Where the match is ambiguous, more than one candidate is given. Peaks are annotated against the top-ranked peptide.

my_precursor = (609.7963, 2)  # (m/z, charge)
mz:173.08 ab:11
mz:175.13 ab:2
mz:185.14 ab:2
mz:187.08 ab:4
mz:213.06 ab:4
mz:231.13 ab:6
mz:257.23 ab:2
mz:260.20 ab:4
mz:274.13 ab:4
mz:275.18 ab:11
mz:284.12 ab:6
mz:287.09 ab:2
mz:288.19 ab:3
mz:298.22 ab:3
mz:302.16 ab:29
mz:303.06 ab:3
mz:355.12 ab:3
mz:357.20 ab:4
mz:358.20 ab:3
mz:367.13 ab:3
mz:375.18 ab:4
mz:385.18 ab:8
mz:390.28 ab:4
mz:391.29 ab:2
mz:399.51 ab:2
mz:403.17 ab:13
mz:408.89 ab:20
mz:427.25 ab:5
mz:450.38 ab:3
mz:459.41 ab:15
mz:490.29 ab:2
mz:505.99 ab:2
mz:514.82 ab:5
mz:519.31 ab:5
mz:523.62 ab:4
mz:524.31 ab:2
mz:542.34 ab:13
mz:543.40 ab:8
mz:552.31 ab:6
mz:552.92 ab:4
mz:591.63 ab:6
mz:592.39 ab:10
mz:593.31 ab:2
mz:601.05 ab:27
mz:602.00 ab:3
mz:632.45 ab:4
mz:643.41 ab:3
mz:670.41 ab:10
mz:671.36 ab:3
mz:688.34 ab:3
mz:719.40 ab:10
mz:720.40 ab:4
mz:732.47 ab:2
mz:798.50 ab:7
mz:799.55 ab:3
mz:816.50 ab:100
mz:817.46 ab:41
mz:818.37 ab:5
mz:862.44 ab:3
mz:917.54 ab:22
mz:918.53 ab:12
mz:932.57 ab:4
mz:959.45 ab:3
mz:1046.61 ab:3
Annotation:
- y2, 275.18
- y3, 390.28
- y4, 519.31
- y5, 632.45
- y6, 719.40
- y7, 816.50
- y7++, 408.89
- y8, 917.54
- y8++, 459.41
- y9, 1046.61
- y10++, 552.31
- b2, 173.08
- b3, 302.16
- b4, 403.17
- y2-H2O, 257.23
- y7-H2O, 798.50
- b3-H2O, 284.12
- b4-H2O, 385.18
- a3, 274.13
- a4, 375.18
- precursor-H2O++, 601.05
- y6 iso1, 720.40
- y7-H2O iso1, 799.55
- y7 iso1, 817.46
- y8 iso1, 918.53
Proposed sequence: DGETPSLEDKK
Probability: 99%
Modifications: none; Elemental formula: C50H83N13O22; Calculated monoisotopic mass: 1217.5776 Da; Mass error: +0.4 ppm; Matched intensity: 70%; Bonds covered: 9 of 10; Measured neutral mass: 1217.578 Da; Stretches of unproven order: none

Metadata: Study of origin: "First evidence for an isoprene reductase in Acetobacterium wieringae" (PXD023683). Proteolytic enzyme: trypsin. Fragment spectra were generated by HCD and measured on Orbitrap Fusion Lumos. Fragments were measured at unit resolution, so match them within 0.5 m/z.